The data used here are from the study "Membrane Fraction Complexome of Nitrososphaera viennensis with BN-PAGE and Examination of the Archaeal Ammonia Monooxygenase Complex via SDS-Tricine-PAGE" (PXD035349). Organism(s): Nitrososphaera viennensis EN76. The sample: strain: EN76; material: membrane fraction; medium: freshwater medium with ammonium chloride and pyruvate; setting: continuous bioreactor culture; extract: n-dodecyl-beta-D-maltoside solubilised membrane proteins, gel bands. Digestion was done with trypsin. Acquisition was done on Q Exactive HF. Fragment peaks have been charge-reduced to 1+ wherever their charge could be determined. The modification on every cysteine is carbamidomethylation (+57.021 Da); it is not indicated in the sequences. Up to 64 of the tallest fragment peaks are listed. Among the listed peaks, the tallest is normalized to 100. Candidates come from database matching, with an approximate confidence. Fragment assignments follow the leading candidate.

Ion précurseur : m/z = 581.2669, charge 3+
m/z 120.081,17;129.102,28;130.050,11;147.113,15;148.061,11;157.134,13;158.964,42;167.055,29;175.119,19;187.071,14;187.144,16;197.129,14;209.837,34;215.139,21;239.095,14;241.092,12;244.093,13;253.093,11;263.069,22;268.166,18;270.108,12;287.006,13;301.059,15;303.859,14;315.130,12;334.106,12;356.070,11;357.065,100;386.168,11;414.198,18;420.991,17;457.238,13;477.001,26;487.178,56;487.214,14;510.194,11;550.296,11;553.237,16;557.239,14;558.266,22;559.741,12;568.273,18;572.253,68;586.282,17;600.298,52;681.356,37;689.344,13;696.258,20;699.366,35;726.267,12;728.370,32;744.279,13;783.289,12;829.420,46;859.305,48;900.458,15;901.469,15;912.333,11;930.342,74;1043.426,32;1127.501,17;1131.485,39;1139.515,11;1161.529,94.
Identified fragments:
- y1 +E, 148.061
- y4 +HDS, 487.178
- y4++, 244.093
- y6 +EQ, 744.279
- y7 +D, 859.305
- y8 +A, 930.342
- y9 +I, 1043.426
- b2 +IT, 215.139
- b7, 600.298
- b8 +V, 699.366
- y1-H2O, 130.050
- y6-H2O, 726.267
- y8-H2O, 912.333
- b2-H2O, 197.129
- b3-H2O, 268.166
- b8-H2O, 681.356
- a2, 187.144
- int(AGGE), 315.130
- int(DEQH), 510.194
Candidate: ITAAGGEVIADEQHDSE
Match confidence: 99%
Modifications: none | Theoretical neutral mass: 1740.7802 Da | Precursor mass error: -0.8 ppm | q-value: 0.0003 | Source protein: Large ribosomal subunit protein uL15 (rpl15p, A0A060HG71) | Protein's organism: Nitrososphaera viennensis | Measured neutral mass: 1740.779 Da | Residues the ladder does not order: I1-T2, A3-E7, E12-Q13, H14-S16